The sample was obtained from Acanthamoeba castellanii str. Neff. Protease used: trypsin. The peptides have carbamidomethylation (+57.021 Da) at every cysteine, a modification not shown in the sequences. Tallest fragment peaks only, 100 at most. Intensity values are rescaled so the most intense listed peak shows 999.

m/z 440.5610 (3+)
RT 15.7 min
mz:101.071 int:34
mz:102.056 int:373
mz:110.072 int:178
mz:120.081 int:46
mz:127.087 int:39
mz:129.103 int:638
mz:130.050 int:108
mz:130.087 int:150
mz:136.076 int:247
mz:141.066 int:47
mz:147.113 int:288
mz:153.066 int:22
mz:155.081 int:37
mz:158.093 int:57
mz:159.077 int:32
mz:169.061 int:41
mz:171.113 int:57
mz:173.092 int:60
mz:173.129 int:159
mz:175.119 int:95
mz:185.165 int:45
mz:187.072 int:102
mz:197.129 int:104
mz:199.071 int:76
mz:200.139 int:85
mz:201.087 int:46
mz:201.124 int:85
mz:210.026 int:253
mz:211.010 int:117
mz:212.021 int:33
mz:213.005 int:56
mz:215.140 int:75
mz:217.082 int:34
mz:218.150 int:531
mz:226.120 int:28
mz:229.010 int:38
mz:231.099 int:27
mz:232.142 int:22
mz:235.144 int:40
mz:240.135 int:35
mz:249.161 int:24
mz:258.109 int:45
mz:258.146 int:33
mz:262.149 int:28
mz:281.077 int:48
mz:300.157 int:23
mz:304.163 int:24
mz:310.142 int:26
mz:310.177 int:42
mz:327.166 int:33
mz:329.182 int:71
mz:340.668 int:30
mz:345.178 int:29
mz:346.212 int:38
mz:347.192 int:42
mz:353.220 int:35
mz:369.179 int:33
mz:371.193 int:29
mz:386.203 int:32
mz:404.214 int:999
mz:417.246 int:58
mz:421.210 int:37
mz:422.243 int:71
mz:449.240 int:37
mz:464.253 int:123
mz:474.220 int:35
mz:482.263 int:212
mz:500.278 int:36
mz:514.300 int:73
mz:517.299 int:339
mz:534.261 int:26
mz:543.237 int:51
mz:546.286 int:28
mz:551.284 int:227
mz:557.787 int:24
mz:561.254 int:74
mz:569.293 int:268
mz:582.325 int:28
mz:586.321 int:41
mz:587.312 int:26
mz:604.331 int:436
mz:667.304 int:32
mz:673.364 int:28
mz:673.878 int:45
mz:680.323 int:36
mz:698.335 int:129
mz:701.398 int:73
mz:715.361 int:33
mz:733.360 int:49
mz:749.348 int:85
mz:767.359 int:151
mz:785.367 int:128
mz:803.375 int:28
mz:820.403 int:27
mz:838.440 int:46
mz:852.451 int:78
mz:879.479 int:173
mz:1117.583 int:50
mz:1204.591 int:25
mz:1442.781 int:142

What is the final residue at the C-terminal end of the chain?
Lysine (K)

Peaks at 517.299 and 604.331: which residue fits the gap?
Observed 87.032, residue mass 87.032, matched to serine (S).

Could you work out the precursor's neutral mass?
Computed: 1318.661 Da. Method: (m/z − 1.00728) × 3.

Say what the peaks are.
147.113 -> y1; 218.150 -> y2; 347.192 -> y3; 404.214 -> y4; 517.299 -> y5; 604.331 -> y6; 820.403 -> y8; 500.278 -> b4; 587.312 -> b5; 803.375 -> b7; 129.103 -> y1-H2O; 130.087 -> y1-NH3; 200.139 -> y2-H2O; 201.124 -> y2-NH3; 329.182 -> y3-H2O; 386.203 -> y4-H2O; 586.321 -> y6-H2O; 715.361 -> y7-H2O; 353.220 -> b3-H2O; 482.263 -> b4-H2O; 569.293 -> b5-H2O; 698.335 -> b6-H2O; 785.367 -> b7-H2O; 102.056 -> a1; 215.140 -> a2; 159.077 -> internal-GE-CO; 169.061 -> internal-GE-H2O; 171.113 -> internal-LG; 173.092 -> internal-EA-CO; 187.072 -> internal-GE; 199.071 -> internal-ES-H2O; 201.087 -> internal-EA; 217.082 -> internal-ES; 240.135 -> internal-KE-H2O; 258.109 -> internal-GEA; 258.146 -> internal-KE; 300.157 -> internal-LGE; 327.166 -> internal-KES-H2O; 345.178 -> internal-KES; 371.193 -> internal-LGEA; 474.220 -> internal-KESE

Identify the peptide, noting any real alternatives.
ELKESESLGEAK - near certain, 98%

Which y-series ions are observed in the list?
y1, y2, y3, y4, y5, y6 and y8.

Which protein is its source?
HAM1-like N-terminal domain-containing protein (ACA1_113500, L8H497), residues 172 to 183.

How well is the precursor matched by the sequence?
A theoretical m/z of 440.5612 puts the error at -0.3 ppm.